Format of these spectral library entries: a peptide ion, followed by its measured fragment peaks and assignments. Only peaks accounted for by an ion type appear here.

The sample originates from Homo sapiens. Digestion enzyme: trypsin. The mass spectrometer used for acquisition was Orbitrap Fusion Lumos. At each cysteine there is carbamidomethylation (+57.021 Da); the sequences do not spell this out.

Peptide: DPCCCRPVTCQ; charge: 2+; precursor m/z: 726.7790
130.050 17 y1-NH3
133.043 55 immonium C(cam)
147.076 54 y1
185.092 49 a2
213.087 19 b2
230.096 5 int PC-CO
234.091 7 int TC-CO
258.090 9 int PC
262.085 66 int TC
289.096 26 y2-H2O
290.080 19 y2-NH3
307.107 82 y2
355.107 12 b3-H2O
373.117 39 b3
390.144 9 y3-H2O
408.154 43 y3
425.144 5 b6²⁺
523.203 7 b8²⁺
533.149 8 b4
564.723 9 b9-H2O²⁺
573.728 11 b9²⁺
604.276 31 y5
620.741 6 y9²⁺
644.738 5 b10-H2O²⁺
653.743 9 b10²⁺
669.264 45 y10²⁺
717.774 6 prec-H2O²⁺
734.253 25 int PCCCR
760.377 26 y6
849.279 32 b6
920.407 56 y7
1017.406 31 a8
1027.390 6 b8-H2O
1045.401 51 b8
1063.411 8 y8-NH3
1080.438 100 y8
1118.452 12 a9
1128.437 15 b9-H2O
1146.449 36 b9
1223.443 7 y9-NH3
1240.469 63 y9
1278.485 7 a10
1306.480 14 b10
Assignment confidence: near certain

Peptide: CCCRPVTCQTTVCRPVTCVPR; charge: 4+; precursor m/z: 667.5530
133.043 28 a1
175.119 3 y1
255.145 4 y2-NH3
262.086 5 int TC
272.172 3 y2
289.096 5 int CQ
293.073 5 a2
319.104 10 b4²⁺
321.068 14 b2
367.630 8 b5²⁺
390.145 3 int TCQ
417.164 14 b6²⁺
458.683 7 b7-H2O²⁺
467.688 11 b7²⁺
481.100 3 b3
492.775 3 y8²⁺
538.698 4 b8-H2O²⁺
547.703 8 b8²⁺
572.789 20 y9²⁺
578.612 4 y14³⁺
611.733 7 b9²⁺
613.807 25 y10-NH3²⁺
620.174 7 b4-NH3
622.324 30 y10²⁺
632.324 3 y5
637.201 11 b4
653.251 3 b10-H2O²⁺
662.257 5 b10²⁺
663.050 25 prec-H2O⁴⁺
663.300 38 prec-NH3⁴⁺
663.550 44 prec-NH3⁴⁺ iso1
672.847 62 y11²⁺
677.670 3 y17³⁺
703.776 3 b11-H2O²⁺
723.372 100 y12²⁺
729.704 11 y18³⁺
778.890 18 y13-NH3²⁺
783.047 61 y19³⁺
787.401 54 y13²⁺
805.326 6 a6
816.296 7 b6-NH3
828.440 13 y7
833.322 18 b6
836.391 26 y20³⁺
858.410 2 y14-H2O²⁺
858.905 8 y14-NH3²⁺
867.416 33 y14²⁺
906.376 3 a7
908.933 3 y15-H2O²⁺
909.430 8 y15-NH3²⁺
916.358 5 b7-H2O
917.350 5 b7-NH3
917.940 22 y15²⁺
934.370 16 b7
967.482 2 y16²⁺
1016.000 7 y17²⁺
1094.400 9 b8
1222.460 4 b9
Assignment confidence: near certain

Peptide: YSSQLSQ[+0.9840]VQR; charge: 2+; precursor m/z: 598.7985
136.076 65 immonium Y
157.060 3 int SS-H2O
175.071 2 int SS
175.119 21 y1
198.087 6 int SQ-H2O
214.155 1 int QL-CO
216.098 31 int SQ
223.108 39 a2
233.092 11 b2-H2O
242.150 2 int QL
251.102 33 b2
285.119 2 int SSQ-H2O
286.150 3 y2-NH3
303.131 5 int SSQ
303.177 12 y2
311.170 5 int SQL-H2O
320.124 11 b3-H2O
329.181 5 int SQL
338.134 1 b3
402.246 16 y3
416.215 4 int SSQL
421.230 6 y7-H2O²⁺
430.235 1 y7²⁺
448.183 7 b4-H2O
464.745 6 y8-H2O²⁺
465.243 6 y8-NH3²⁺
466.192 6 b4
473.752 2 y8²⁺
531.287 16 y4
551.281 3 a5
562.256 3 b5-NH3
579.279 7 b5
601.295 3 y5-NH3
618.320 100 y5
731.405 85 y6
841.447 2 y7-H2O
842.438 10 y7-NH3
859.463 23 y7
928.490 1 y8-H2O
929.476 6 y8-NH3
946.496 62 y8
1015.516 4 y9-H2O
1016.507 6 y9-NH3
1033.527 36 y9
Assignment confidence: near certain